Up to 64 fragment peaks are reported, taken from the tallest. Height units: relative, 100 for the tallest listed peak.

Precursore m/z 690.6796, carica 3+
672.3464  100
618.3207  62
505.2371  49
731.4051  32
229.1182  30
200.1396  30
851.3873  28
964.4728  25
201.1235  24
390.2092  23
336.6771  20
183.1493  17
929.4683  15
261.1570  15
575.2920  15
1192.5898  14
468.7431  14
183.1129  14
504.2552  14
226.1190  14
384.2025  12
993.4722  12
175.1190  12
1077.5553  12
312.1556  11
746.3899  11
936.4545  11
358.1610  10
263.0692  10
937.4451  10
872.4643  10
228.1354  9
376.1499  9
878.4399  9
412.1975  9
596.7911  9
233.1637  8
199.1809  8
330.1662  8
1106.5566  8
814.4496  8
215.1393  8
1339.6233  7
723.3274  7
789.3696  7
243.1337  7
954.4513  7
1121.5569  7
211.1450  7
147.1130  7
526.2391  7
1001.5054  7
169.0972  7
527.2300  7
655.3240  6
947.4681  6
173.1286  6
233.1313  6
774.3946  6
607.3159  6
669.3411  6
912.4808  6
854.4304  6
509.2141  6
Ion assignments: 175.1190 = y1, 390.2092 = y3, 505.2371 = y4, 618.3207 = y5, 731.4051 = y6, 878.4399 = y7, 993.4722 = y8, 1106.5566 = y9, 229.1182 = b2, 358.1610 = b3, 723.3274 = b6, 851.3873 = b7, 964.4728 = b8, 1077.5553 = b9, 1192.5898 = b10, 596.7911 = b10²⁺, 1339.6233 = b11, 929.4683 = y8-CH4SO, 774.3946 = b13-H2O²⁺, 201.1235 = a2, 330.1662 = a3, 669.3411 = precursor-CH4SO³⁺, 215.1393 = int EI-CO, 243.1337 = int EI, 263.0692 = int DM(+15.99)
Possible identities:
- LDEIDHQILDM(+15.99)LIDNTR | confident, 99%
Molecular formula: C87H144N24O32S | Error: +3.4 ppm | Explained intensity: 48% | Bond coverage: 12 of 16 | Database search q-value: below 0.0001 | Measured neutral mass: 2069.017 Da

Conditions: The sample derives from Maribacter sp. MAR_2009_72. The sample: strain: MAR_2009_72 (DSM 29384); material: cells; medium: HaHa_100V with 0.3 g/L casamino acids; treatment: galactose; dose: 2 g/L; time: harvest at OD600 0.25. Digested with trypsin. How were the spectra acquired? On Q Exactive HF, using HCD.